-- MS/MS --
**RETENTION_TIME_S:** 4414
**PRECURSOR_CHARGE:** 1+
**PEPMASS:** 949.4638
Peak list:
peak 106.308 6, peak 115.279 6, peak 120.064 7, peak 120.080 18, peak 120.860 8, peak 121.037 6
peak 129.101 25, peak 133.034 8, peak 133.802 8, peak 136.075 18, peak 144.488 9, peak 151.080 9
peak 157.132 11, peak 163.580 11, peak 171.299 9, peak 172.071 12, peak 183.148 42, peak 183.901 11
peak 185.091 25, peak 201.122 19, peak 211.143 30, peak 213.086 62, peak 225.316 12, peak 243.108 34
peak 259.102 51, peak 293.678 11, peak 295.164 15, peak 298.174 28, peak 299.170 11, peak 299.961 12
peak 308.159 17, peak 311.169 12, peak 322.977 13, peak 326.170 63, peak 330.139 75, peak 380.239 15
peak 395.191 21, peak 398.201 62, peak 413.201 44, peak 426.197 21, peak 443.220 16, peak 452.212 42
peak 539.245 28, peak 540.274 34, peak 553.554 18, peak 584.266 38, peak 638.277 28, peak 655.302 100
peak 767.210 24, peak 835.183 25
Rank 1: DPISGNALY [99%]
PTMs: none
Molecular formula: C42H64N10O15
Precursor error: +1.3 ppm
Share of listed intensity explained: 56%
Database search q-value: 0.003
Order not shown by the fragments: D1-P2, G5-N6, L8-Y9
Fragment matches: 136.08: Imm-Y | 185.09: a2 | 213.09: b2 | 243.11: internal GNA | 259.10: internal SGN | 295.16: y2 | 298.17: a3 | 299.17: internal NAL | 326.17: b3 | 330.14: internal SGNA | 395.19: b4-H2O | 413.20: b4 | 452.21: b5-H2O | 540.27: internal PISGNA | 584.27: b6 | 638.28: b7-NH3 | 655.30: b7

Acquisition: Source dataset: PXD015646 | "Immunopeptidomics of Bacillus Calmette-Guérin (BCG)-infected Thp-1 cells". These peptides were analyzed without prior protease digestion. The peptides were measured on Orbitrap Fusion Lumos.